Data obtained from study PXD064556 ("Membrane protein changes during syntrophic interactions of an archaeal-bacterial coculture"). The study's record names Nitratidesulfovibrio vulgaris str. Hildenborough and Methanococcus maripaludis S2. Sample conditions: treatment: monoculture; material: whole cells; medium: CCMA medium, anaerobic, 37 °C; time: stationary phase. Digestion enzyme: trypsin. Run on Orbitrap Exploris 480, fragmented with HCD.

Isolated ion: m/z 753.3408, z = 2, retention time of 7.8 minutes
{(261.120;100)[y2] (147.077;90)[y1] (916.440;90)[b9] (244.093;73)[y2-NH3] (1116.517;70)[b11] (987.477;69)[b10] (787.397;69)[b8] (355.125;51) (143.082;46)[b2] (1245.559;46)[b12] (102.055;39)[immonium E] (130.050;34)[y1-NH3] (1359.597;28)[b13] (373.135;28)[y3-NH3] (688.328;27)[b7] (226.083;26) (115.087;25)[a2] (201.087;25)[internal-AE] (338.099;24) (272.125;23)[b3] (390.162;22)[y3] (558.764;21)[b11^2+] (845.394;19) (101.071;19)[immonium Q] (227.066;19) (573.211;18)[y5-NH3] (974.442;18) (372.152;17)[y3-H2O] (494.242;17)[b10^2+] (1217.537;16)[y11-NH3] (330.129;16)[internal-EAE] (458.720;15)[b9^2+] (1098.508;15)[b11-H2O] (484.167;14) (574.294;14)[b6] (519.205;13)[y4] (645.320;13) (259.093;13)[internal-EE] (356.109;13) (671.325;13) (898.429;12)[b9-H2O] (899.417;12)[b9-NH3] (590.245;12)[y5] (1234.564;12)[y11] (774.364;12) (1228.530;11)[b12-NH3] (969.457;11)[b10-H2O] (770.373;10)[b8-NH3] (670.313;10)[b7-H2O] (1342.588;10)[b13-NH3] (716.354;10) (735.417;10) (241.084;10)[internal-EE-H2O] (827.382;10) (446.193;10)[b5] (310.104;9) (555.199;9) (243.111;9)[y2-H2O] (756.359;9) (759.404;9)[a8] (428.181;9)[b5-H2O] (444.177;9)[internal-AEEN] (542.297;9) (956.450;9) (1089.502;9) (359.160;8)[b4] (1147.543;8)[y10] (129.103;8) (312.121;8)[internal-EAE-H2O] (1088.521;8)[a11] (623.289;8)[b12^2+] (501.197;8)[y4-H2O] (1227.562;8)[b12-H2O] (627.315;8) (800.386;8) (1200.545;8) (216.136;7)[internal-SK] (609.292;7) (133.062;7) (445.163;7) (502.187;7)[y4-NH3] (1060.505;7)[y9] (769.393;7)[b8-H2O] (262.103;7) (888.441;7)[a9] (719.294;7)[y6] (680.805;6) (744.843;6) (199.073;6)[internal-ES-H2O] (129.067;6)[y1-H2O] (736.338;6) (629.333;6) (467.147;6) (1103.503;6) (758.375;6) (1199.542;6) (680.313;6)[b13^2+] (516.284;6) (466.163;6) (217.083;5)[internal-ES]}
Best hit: AAESSKNVEAEENQ
Estimated probability: 0.99
Competing matches: none close
Precursor error: +1.9 ppm
Explained intensity: 77%
Backbone bonds with an ion: 12 of 13
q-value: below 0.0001
Neutral mass: 1504.667 Da
Stretches of unproven order: none